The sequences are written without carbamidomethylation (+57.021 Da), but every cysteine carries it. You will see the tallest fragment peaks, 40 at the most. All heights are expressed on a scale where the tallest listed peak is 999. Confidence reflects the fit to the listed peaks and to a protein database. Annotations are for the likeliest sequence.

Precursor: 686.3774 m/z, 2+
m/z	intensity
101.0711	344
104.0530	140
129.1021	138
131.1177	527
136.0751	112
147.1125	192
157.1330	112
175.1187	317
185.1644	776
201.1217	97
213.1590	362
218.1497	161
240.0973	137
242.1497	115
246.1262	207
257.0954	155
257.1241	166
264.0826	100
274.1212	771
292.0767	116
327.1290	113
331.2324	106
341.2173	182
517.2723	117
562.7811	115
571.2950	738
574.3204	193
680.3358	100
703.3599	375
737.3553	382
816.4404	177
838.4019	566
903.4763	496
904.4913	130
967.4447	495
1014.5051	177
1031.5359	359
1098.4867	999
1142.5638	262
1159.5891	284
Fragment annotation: 185.1644 is a_2, 571.2950 is y_10-H2O++, 903.4763 is y_8, 703.3599 is y_6, 213.1590 is b_2, 1031.5359 is y_9, 101.0711 is Q immonium, 1159.5891 is y_10, 1142.5638 is y_10-NH3, 574.3204 is y_5, 147.1125 is y_1, 341.2173 is b_3, 816.4404 is y_7, 1014.5051 is y_9-NH3, 257.1241 is int(QQ), 218.1497 is y_2, 129.1021 is y_1-H2O, 242.1497 is int(IQ), 331.2324 is y_3, 201.1217 is y_2-NH3
Top hit: VIQQSIENELAK [high, 99%]
PTMs: none | Chemical formula: C59H102N16O21 | Calculated monoisotopic mass: 1370.7405 Da | Matched intensity: 50% | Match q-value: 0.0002 | From protein: Clp R domain-containing protein (AXG93_2528s1600, A0A176WPN8) | Residues: 936-947 | Species: Marchantia polymorpha | Neutral mass: 1370.740 Da | Order taken from the database: V1-I2, N8-E9
Apparently also in the isolation window: LCMETGYNLDR (2+), giving 175.1187 is y_1, 274.1212 is b_2, 517.2723 is y_4, 680.3358 is y_5, 737.3553 is y_6, 838.4019 is y_7, 967.4447 is y_8, 1098.4867 is y_9

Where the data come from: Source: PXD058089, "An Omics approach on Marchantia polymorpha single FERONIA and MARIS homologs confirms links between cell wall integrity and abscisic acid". Sample origin: Marchantia polymorpha. Conditions of this sample: run type: fraction series; material: thallus with rhizoids; pooled conditions: Tak-1, Tak-2, Mpfer-1, Mpmri-1; extract: strong cation exchange fractionation; fraction: SCX fraction 5. Protease used: trypsin. These are HCD spectra acquired on Q Exactive Plus.